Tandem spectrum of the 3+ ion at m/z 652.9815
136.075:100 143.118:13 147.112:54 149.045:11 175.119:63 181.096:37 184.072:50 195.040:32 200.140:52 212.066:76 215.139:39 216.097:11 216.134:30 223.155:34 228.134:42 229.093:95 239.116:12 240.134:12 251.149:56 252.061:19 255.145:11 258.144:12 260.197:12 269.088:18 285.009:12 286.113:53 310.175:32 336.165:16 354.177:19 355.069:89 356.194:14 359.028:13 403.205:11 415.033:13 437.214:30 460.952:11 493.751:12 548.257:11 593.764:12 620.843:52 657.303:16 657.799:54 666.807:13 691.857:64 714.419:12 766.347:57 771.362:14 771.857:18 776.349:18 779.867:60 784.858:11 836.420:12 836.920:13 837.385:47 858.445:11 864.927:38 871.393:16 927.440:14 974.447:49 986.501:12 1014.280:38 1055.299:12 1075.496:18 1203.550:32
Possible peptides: {"NNGINLQQTHASFENNR": "99%"}
Molecular formula: C80H125N29O29; Mass error: +1.5 ppm; Share of listed intensity explained: 40%; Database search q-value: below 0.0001; Protein: DDHD domain-containing protein (TRIADDRAFT_31284, B3S952); Protein positions: 210-226; Precursor neutral mass: 1955.923 Da
Interpreted peaks:
ion	m/z
y1	175.119
b2-NH3	212.066
b2	229.093
b3-NH3	269.088
b3	286.113
int. NLQ	356.194
y3	403.205
y10-NH3^2	593.764
y11-H2O^2	657.303
y11-NH3^2	657.799
y6	766.347
y13-NH3^2	771.362
y13-NH3^2 M+1	771.857
y13^2	779.867
y14^2	836.420
y14^2 M+1	836.920
y7	837.385
y15^2	864.927
y8	974.447
y9	1075.496
y10	1203.550

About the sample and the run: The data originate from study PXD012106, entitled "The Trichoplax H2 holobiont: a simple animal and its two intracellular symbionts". Sample species: Trichoplax sp. H2. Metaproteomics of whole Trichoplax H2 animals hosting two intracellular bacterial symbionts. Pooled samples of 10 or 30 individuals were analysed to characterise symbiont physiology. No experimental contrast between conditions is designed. The proteins were cleaved with trypsin. Measured on Q Exactive (HCD).